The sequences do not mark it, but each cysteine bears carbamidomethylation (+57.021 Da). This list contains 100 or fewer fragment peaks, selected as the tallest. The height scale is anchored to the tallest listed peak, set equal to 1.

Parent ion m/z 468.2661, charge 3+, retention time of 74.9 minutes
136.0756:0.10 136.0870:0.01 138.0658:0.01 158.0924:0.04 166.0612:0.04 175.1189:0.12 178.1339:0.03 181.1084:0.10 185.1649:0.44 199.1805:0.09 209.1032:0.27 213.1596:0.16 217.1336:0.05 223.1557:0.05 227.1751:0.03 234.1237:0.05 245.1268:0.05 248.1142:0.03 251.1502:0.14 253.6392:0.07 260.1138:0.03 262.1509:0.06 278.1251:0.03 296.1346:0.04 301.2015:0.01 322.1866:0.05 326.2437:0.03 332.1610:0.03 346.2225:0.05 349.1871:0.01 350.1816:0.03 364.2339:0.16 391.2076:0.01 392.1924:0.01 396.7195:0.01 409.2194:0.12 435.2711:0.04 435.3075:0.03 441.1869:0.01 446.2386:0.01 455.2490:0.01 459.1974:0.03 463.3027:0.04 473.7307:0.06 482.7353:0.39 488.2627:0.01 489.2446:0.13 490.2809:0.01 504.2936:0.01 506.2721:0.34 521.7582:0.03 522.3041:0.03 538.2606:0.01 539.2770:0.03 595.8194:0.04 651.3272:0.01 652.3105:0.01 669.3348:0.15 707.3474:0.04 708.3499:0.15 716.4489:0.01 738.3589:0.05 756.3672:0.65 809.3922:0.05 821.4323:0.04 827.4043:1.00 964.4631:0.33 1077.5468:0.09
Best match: IVLLHASYPFSR [65%]; alternatively LVLLHASYPFSR [30%]
Precursor neutral mass: 1401.776 Da
Identified fragments for the first candidate:
  827.4043 y7
  756.3672 y6
  185.1649 a2
  482.7353 y8(2+)
  506.2721 y4
  964.4631 y8
  209.1032 internal HA
  213.1596 b2
  364.2339 internal LLH
  669.3348 y5
  251.1502 internal LH
  489.2446 y4-NH3
  409.2194 y3
  175.1189 y1
  181.1084 internal HA-CO
  136.0756 imm. Y
  1077.5468 y9
  199.1805 internal LL-CO
  253.6392 y4(2+)
  473.7307 y8-H2O(2+)
  262.1509 y2
  738.3589 y6-H2O
  245.1268 y2-NH3
  809.3922 y7-H2O
  322.1866 internal LHA
  223.1557 internal LH-CO
  435.2711 internal LLHA
  158.0924 y1-NH3
  463.3027 internal VLLH
  595.8194 y10(2+)
  296.1346 internal HAS
  278.1251 internal HAS-H2O
  326.2437 b3
  332.1610 internal PFS
  539.2770 y9(2+)
  227.1751 internal LL
  459.1974 internal HASY
  392.1924 y3-NH3
  651.3272 y5-H2O
  488.2627 y4-H2O
  391.2076 y3-H2O
  652.3105 y5-NH3
  716.4489 b7-H2O

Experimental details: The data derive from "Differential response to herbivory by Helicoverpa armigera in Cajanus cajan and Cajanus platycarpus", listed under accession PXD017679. This sample is of Cajanus cajan origin. Sample conditions: material: leaf. For digestion, trypsin was used. Measurements were performed with Q Exactive HF as the instrument.